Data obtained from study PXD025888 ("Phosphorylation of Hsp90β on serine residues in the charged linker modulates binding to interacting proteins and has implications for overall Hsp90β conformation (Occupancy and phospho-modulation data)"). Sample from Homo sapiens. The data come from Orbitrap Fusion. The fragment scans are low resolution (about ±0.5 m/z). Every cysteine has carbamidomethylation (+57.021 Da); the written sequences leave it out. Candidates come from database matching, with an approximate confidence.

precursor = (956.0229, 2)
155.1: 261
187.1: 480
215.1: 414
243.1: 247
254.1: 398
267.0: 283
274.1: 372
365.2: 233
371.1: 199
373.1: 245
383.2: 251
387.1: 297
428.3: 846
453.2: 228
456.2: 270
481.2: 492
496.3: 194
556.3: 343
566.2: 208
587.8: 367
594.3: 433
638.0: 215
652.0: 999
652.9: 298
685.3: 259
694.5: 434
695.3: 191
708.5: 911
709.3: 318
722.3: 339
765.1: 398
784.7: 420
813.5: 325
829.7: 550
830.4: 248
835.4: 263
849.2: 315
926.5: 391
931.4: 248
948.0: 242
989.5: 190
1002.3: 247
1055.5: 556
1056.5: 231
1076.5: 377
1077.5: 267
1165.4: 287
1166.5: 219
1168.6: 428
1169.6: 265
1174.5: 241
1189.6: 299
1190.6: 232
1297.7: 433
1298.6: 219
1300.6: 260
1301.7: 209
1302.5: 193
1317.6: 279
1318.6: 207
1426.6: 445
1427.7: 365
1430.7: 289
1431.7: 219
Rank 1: TLEHLQLSHDQLLEVK[Label:13C(6)15N(2)] (99%)
Mods: a heavy SILAC label on K16 | Elemental formula: C78[13C]6H139N21[15N]2O27 | Calculated mass: 1910.0353 Da | Precursor mass error: -2.1 ppm | Explained intensity: 51% | Protein: Hexokinase-2 (HK2, P52789) | Location: 473-488 | Observed mass: 1910.031 Da | Stretches of unproven order: T1-L2, H9-D10
Annotated peaks:
b_11(2+)	652.0
b_12(2+)	708.5
b_4	481.2
a_2	187.1
b_5	594.3
y_13(2+)	784.7
b_2	215.1
b_13(2+)	765.1
y_2	254.1
y_9	1076.5
b_10(2+)	587.8
b_6	722.3
y_14(2+)	849.2
y_10	1189.6
y_12	1430.7
y_11	1317.6
y_9 iso1	1077.5
b_7	835.4
y_1	155.1
y_11-NH3	1300.6
y_3	383.2
precursor-NH3(2+)	948.0
b_10	1174.5
y_3-H2O	365.2
y_10 iso1	1190.6
a_4	453.2
y_12 iso1	1431.7
y_11-NH3 iso1	1301.7
a_5	566.2
y_11 iso1	1318.6
y_4	496.3
y_8	989.5